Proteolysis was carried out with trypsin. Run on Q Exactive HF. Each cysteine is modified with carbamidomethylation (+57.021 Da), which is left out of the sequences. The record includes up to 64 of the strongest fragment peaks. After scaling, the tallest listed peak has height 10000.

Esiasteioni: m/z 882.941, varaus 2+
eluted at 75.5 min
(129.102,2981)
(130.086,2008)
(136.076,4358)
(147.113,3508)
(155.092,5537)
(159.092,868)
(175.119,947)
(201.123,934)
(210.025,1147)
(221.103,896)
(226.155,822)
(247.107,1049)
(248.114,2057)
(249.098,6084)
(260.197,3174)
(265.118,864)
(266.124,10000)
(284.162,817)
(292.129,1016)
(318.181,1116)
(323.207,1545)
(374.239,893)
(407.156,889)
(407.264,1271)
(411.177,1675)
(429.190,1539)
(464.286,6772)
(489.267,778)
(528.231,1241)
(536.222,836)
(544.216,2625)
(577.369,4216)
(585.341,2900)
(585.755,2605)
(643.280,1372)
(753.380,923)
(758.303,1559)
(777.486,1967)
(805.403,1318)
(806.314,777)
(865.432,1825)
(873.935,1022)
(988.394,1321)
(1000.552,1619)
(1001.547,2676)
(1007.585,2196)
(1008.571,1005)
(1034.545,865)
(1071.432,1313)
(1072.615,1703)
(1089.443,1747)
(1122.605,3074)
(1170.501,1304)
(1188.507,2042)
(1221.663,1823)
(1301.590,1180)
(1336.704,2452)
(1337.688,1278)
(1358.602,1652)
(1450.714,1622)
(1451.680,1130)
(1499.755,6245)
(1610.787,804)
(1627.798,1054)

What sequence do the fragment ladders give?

Charge 2+ and m/z 882.941 put the neutral mass of the precursor at 1763.867 Da.

Start at 19.018 (water plus a proton) and follow the y series from the C-terminus:
y1 147.113: +128.095 = K
y2 260.197: +113.084 = L/I
y3 407.264: +147.067 = F
y4 464.286: +57.022 = G
y5 577.369: +113.083 = L/I
y7 777.486: +200.117 = tentatively L/I + S, or T + V, order unknown
y9 1007.585: +230.099 = tentatively E + T, or M + V, order unknown
y10 1122.605: +115.020 = D
y11 1221.663: +99.058 = V
y12 1336.704: +115.041 = D
y13 1499.755: +163.051 = Y
y14 1627.798: +128.043 = Q
From the end of the y ladder to the whole peptide (MH+): 137.08 = H

The b ladder begins at 1.007 (a proton) and is read from the N-terminus:
b2 266.124: +265.117 = tentatively H + Q, order unknown
b3 429.190: +163.066 = Y
b4 544.216: +115.026 = D
b5 643.280: +99.064 = V
b6 758.303: +115.023 = D
b8 988.394: +230.091 = tentatively E + T, or M + V, order unknown
b9 1089.443: +101.049 = T
b10 1188.507: +99.064 = V
b11 1301.590: +113.083 = L/I
b12 1358.602: +57.012 = G
Remainder from the last b ion to MH+ minus water: 388.26 = residues left unassigned

Partial sequence: HQYDVD<gap 230.091>TVLGFLK. I and L are not distinguished.

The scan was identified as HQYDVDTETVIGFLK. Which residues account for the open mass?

230.091 = TE (calculated 230.090)
The whole peptide comes to 1763.873 Da, against 1763.867 measured.

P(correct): 0.99
Ion assignments: b2 = 266.124 | y4 = 464.286 | y13 = 1499.755 | b2-NH3 = 249.098 | Imm-Y = 136.076 | y5 = 577.369 | y1 = 147.113 | y2 = 260.197 | y10 = 1122.605 | y1-H2O = 129.102 | b4 = 544.216 | b10-H2O(2+) = 585.755 | y12 = 1336.704 | y9 = 1007.585 | b2-H2O = 248.114 | b10 = 1188.507 | y1-NH3 = 130.086 | y7 = 777.486 | y11 = 1221.663 | b9 = 1089.443 | b3-H2O = 411.177 | b12 = 1358.602 | b6 = 758.303 | b3 = 429.190 | b5 = 643.280 | b8 = 988.394 | y14-H2O(2+) = 805.403 | b9-H2O = 1071.432 | b10-H2O = 1170.501 | y3 = 407.264 | b11 = 1301.590 | int. IGF = 318.181 | y14 = 1627.798 | p-H2O(2+) = 873.935 | int. QY = 292.129 | int. TV = 201.123 | int. QYD = 407.156 | b9-H2O(2+) = 536.222 | y14-NH3 = 1610.787